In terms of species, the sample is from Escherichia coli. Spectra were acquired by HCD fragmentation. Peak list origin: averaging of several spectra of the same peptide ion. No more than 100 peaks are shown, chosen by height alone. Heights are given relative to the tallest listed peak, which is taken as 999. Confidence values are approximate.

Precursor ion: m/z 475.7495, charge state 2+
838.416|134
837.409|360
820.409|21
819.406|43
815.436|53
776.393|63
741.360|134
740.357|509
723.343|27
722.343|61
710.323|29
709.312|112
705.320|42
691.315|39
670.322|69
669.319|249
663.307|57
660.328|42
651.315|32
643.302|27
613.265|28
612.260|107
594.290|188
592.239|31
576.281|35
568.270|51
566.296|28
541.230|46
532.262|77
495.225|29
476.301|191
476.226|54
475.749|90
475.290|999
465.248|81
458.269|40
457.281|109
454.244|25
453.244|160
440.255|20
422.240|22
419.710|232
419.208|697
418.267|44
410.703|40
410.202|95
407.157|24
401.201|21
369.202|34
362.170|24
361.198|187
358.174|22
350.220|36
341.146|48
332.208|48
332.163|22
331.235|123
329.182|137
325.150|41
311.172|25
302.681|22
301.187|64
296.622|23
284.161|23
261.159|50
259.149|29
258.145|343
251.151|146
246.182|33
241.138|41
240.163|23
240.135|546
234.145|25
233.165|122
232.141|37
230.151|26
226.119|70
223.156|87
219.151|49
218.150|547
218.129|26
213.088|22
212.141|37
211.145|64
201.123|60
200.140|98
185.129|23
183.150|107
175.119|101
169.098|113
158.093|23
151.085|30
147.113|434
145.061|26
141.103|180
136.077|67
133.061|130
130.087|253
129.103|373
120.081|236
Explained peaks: 147.113 y1, 246.182 y2, 568.270 y5, 669.319 y6, 740.357 y7, 837.409 y8, 419.208 y8(2+), 211.145 b2, 705.320 b7, 129.103 y1-H2O, 130.087 y1-NH3, 651.315 y6-H2O, 722.343 y7-H2O, 362.170 y7-NH3(2+), 819.406 y8-H2O, 410.202 y8-H2O(2+), 183.150 a2, 475.749 precursor(2+), 407.157 int(PATD(+21.98)), 592.239 int(PATD(+21.98)GQ), 410.703 y8-H2O(2+) isotope, 419.710 y8(2+) isotope, 670.322 y6 isotope, 723.343 y7-H2O isotope, 741.360 y7 isotope, 820.409 y8-H2O isotope, 838.416 y8 isotope
Possible peptides:
* LPATDGQVK + a sodium ion in place of a proton (+21.982 Da) (site open) (firm, 99%)
Protein's organism: Escherichia coli